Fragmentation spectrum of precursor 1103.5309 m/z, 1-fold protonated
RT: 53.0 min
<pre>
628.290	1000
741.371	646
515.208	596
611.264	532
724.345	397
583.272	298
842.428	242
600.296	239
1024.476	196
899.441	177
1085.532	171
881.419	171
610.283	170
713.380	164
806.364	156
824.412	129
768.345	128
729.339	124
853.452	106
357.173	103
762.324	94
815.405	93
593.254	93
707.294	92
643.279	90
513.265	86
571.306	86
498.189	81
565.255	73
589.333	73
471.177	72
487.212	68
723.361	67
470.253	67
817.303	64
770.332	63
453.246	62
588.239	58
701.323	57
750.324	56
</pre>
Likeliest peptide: DGVNELITGW
Conf.: 0.99
Mods: none
Calculated mass: 1102.5295 Da
Precursor mass error: -5.3 ppm
Backbone bonds with an ion: 5 of 9
Organism: Homo sapiens
Order taken from the database: D1-E5
Fragment annotation: internal-NEL (357.17), internal-NELI (470.25), a5 (487.21), b5 (515.21), y5 (589.33), a6 (600.30), b6-H2O (610.28), b6-NH3 (611.26), b6 (628.29), a7 (713.38), b7-H2O (723.36), b7-NH3 (724.35), b7 (741.37), b8-H2O (824.41), b8 (842.43), b9 (899.44), p-H2O (1085.53)

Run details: The sample derives from Homo sapiens. Experimental condition: material: pleural effusion cells; clinical group: epithelioid malignant pleural mesothelioma; extract: HLA class I peptides (W6/32 immunoprecipitation). Data were acquired on peptides that had not been treated with a protease. Spectra from Bruker Daltonics timsTOF series.